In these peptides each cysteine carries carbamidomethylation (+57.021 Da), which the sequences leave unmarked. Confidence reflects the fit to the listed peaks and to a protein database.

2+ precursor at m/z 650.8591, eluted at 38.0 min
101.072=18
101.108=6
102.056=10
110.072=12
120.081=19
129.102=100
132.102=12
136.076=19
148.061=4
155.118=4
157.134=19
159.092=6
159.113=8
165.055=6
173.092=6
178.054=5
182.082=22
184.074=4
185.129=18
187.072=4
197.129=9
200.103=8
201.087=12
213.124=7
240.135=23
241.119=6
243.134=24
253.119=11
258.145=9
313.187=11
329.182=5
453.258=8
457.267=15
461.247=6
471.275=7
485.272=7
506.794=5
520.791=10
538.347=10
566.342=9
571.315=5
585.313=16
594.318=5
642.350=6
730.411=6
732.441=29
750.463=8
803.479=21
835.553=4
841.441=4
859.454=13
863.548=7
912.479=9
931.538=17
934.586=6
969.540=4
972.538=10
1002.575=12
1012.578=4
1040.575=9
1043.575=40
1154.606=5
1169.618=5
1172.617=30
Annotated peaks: y1 at 132.102, y6 at 730.411, y7 at 859.454, y8 at 972.538, y9 at 1043.575, y10 at 1172.617, b2 at 258.145, b3 at 329.182, b5 at 571.315, b8 at 969.540, b8++ at 485.272, b9 at 1040.575, b9++ at 520.791, b10 at 1169.618, b10++ at 585.313, y2-H2O at 243.134, y7-H2O at 841.441, y10-H2O at 1154.606, b2-H2O at 240.135, b2-NH3 at 241.119, a1 at 101.108, a9 at 1012.578, p-NH3++ at 642.350, imm E at 102.056
Sequences that fit:
- KEAIERELAEL, probability 0.99
Monoisotopic mass: 1299.7034 Da; Backbone bonds with an ion: 8 of 10; Precursor neutral mass: 1299.704 Da; Stretches of unproven order: R6-L8

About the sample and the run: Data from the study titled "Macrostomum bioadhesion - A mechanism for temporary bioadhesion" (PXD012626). Taxon: Macrostomum lignano. Conditions of this sample: strain: DV1; material: tail tissue; extract: deglycosylated. The sample was digested using Lys-N. The fragmentation method was HCD, and the measurements were made on Q Exactive.